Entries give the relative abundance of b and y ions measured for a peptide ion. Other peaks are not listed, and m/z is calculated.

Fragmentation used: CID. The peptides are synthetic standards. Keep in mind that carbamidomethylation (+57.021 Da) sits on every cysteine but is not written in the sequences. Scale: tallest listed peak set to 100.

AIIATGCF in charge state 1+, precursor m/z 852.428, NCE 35
298.213 3 b3+
326.117 13 y2+
369.250 9 b4+
383.138 12 y3+
470.297 31 b5+
484.186 55 y4+
527.319 28 b6+
555.223 100 y5+
668.307 72 y6+
687.349 96 b7+
781.391 2 y7+

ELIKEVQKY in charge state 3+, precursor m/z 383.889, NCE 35
182.081 3 y1+
219.621 3 y3++
269.155 4 y4++
310.176 19 y2+
333.676 88 y5++
397.724 100 y6++
420.745 5 b7++
438.235 80 y3+
454.266 30 y7++
484.792 1 b8++
537.303 3 y4+

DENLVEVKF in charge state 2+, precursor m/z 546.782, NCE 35
166.086 25 y1+
245.077 17 b2+
294.181 87 y2+
311.184 2 y5++
359.120 18 b3+
393.250 23 y3+
424.747 6 y7++
464.243 62 b8++
472.204 42 b4+
489.269 5 y8++
522.292 53 y4+
571.272 44 b5+
621.361 54 y5+
700.315 24 b6+
734.445 13 y6+
799.383 100 b7+
848.488 29 y7+
927.478 55 b8+

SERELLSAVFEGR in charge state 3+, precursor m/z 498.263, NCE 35
175.119 2 y1+
232.140 9 y2+
254.629 12 y4++
304.164 16 y5++
339.682 9 y6++
361.183 21 y3+
364.701 7 b6++
373.183 3 b3+
383.198 20 y7++
408.217 45 b7++
439.740 3 y8++
443.735 61 b8++
508.251 100 y4+
566.803 20 b10++
607.320 39 y5+
615.310 3 b5+
631.325 15 b11++
638.854 2 y11++
659.836 2 b12++
678.357 10 y6+
703.375 1 y12++
728.394 16 b6+
765.389 8 y7+
815.426 6 b7+
886.463 17 b8+
985.531 5 b9+